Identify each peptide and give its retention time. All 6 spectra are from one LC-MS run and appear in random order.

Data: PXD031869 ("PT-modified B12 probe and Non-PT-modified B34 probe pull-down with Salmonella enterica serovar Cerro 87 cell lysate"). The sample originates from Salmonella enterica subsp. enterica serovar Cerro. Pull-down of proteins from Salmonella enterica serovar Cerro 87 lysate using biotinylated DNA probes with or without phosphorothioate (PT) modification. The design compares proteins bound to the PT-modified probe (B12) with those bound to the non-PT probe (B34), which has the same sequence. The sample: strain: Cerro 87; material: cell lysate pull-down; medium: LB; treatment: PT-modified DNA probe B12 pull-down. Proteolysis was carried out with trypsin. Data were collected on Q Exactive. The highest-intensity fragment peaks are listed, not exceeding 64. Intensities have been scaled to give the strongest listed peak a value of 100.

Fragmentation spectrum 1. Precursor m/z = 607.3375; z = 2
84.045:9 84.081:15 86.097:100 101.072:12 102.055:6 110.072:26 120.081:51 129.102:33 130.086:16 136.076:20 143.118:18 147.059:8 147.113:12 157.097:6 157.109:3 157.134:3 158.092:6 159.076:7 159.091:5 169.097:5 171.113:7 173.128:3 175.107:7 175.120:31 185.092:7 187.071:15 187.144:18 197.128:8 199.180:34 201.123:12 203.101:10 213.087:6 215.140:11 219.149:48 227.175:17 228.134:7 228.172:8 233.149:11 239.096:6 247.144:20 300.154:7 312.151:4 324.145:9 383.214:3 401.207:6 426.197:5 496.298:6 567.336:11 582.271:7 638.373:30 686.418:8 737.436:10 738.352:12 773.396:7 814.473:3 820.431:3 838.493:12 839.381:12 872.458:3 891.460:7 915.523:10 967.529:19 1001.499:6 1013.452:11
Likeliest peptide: FVETVAALAHR [99%]
Explained peaks: 86.10 is imm(L/I); 120.08 is imm(F); 219.15 is a2; 175.12 is y1; 638.37 is y6; 110.07 is imm(H); 247.14 is b2; 967.53 is y9; 143.12 is internal VA-CO; 201.12 is internal TV; 838.49 is y8; 567.34 is y5; 737.44 is y7; 84.05 is imm(E-H2O); 171.11 is internal VA; 102.06 is imm(E); 496.30 is y4; 158.09 is y1-NH3; 173.13 is internal TV-CO; 157.11 is y1-H2O; 383.21 is y3
tR = 25.4 min

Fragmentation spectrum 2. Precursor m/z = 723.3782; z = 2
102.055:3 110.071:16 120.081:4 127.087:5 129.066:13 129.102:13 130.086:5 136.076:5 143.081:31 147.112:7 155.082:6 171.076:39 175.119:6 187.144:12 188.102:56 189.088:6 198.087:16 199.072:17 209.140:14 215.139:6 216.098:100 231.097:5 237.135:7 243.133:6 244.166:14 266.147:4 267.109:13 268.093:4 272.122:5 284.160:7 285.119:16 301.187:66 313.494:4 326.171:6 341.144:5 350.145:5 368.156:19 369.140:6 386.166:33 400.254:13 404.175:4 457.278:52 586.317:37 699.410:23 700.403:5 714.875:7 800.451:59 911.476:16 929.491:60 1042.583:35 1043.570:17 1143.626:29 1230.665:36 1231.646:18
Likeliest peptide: NTSTLETIEGVGPK [99%]
Explained peaks: 216.10 is b2; 301.19 is y3; 929.49 is y9; 800.45 is y8; 188.10 is a2; 457.28 is y5; 171.08 is internal TS-H2O; 586.32 is y6; 1230.67 is y12; 1042.58 is y10; 386.17 is b4-H2O; 1143.63 is y11; 699.41 is y7; 199.07 is b2-NH3; 911.48 is y9-H2O; 285.12 is b3-H2O; 198.09 is b2-H2O; 244.17 is y2; 400.25 is y4; 129.10 is y1-H2O; 187.14 is internal TL-CO; 147.11 is y1; 284.16 is y3-NH3; 189.09 is internal TS; 215.14 is internal TL; 155.08 is internal GP; 243.13 is internal LE; 130.09 is y1-NH3; 231.10 is internal ET; 127.09 is internal GP-CO; 404.18 is b4; 102.06 is imm(E)
tR = 28.3 min

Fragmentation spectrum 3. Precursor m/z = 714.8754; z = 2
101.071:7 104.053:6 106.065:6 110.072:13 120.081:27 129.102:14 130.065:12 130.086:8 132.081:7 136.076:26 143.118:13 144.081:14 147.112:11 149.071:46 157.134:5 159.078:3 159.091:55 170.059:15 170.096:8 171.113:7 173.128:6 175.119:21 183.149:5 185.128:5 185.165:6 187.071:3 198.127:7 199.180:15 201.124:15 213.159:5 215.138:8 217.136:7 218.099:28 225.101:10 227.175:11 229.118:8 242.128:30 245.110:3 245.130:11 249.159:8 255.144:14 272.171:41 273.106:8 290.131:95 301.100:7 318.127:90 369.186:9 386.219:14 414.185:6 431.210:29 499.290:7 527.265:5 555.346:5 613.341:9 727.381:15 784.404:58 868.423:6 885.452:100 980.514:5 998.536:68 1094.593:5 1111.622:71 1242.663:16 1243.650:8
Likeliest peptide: WMLLTGNNLNPR [99%]
Explained peaks: 885.45 is y8; 290.13 is a2; 318.13 is b2; 1111.62 is y10; 998.54 is y9; 784.40 is y7; 159.09 is imm(W); 272.17 is y2; 431.21 is b3; 175.12 is y1; 1242.66 is y11; 199.18 is internal LL-CO; 727.38 is y6; 255.14 is y2-NH3; 245.13 is internal ML; 227.18 is internal LL; 613.34 is y5; 369.19 is y3-NH3; 215.14 is internal LT; 217.14 is internal ML-CO; 868.42 is y8-NH3; 104.05 is imm(M); 1094.59 is y10-NH3; 159.08 is internal TG
tR = 41.2 min

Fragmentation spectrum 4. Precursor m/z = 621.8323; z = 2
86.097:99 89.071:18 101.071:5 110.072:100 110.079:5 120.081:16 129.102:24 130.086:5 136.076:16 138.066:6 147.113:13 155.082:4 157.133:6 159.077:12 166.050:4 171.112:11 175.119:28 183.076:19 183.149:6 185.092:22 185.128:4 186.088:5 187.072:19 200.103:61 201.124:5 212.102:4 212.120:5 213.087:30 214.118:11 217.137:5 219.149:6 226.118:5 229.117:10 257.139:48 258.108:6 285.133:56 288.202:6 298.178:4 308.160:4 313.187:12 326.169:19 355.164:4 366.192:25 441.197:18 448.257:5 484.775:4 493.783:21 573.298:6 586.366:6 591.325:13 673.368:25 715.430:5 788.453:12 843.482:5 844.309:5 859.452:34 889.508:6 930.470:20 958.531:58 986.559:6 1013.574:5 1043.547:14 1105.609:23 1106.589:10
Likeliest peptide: HFVGSEIGQLR [99%]
Explained peaks: 110.07 is imm(H); 86.10 is imm(L/I); 958.53 is y9; 285.13 is b2; 257.14 is a2; 859.45 is y8; 175.12 is y1; 366.19 is b3-H2O; 1105.61 is y10; 120.08 is imm(F); 171.11 is internal IG; 288.20 is y2; 586.37 is y5; 186.09 is internal GQ; 101.07 is imm(Q)
tR = 23.4 min

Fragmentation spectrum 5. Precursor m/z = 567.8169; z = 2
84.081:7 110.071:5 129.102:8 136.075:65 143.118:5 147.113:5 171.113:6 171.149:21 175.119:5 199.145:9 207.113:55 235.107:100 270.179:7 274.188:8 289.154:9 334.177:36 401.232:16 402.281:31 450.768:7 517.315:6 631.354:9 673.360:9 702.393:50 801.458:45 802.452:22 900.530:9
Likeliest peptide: YAVVANDVRK [99%]
Explained peaks: 235.11 is b2; 136.08 is imm(Y); 207.11 is a2; 702.39 is y6; 801.46 is y7; 334.18 is b3; 402.28 is y3; 171.15 is internal VV-CO; 401.23 is y7^2; 199.15 is internal VV; 631.35 is y5; 900.53 is y8; 129.10 is y1-H2O; 270.18 is internal AVV; 450.77 is y8^2; 84.08 is imm(K-NH3); 517.32 is y4; 171.11 is internal AV; 143.12 is internal AV-CO; 147.11 is y1
tR = 17.5 min

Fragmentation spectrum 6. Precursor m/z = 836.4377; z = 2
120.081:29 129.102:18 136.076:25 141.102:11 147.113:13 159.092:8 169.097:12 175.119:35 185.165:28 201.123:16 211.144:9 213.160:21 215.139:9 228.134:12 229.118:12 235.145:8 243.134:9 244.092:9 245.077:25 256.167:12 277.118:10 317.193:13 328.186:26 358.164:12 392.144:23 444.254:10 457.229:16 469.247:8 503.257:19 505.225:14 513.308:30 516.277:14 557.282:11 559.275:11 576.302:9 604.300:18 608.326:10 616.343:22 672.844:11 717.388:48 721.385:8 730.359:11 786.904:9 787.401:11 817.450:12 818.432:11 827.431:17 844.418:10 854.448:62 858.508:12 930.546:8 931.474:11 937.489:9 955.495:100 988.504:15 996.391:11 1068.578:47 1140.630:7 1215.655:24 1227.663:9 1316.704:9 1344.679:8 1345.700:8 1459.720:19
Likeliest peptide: VLDEFITHTLGEAAR [99%]
Explained peaks: 955.50 is b8; 854.45 is y8; 717.39 is b6; 1068.58 is y10; 175.12 is y1; 120.08 is imm(F); 185.17 is a2; 328.19 is b3; 245.08 is internal DE; 1215.66 is y11; 392.14 is internal DEF; 616.34 is y6; 213.16 is b2; 1459.72 is y13; 503.26 is y5; 604.30 is b5; 827.43 is p-H2O^2; 201.12 is internal LD-CO; 457.23 is b4; 317.19 is y3; 358.16 is internal LDE; 229.12 is internal LD; 672.84 is y12^2; 730.36 is y13^2; 818.43 is b7; 787.40 is y14^2 isotope; 608.33 is y11^2; 277.12 is internal EF; 576.30 is b10-H2O^2; 215.14 is internal IT; 937.49 is b8-H2O; 786.90 is y14^2; 469.25 is b8-H2O^2; 1344.68 is y12
tR = 41.4 min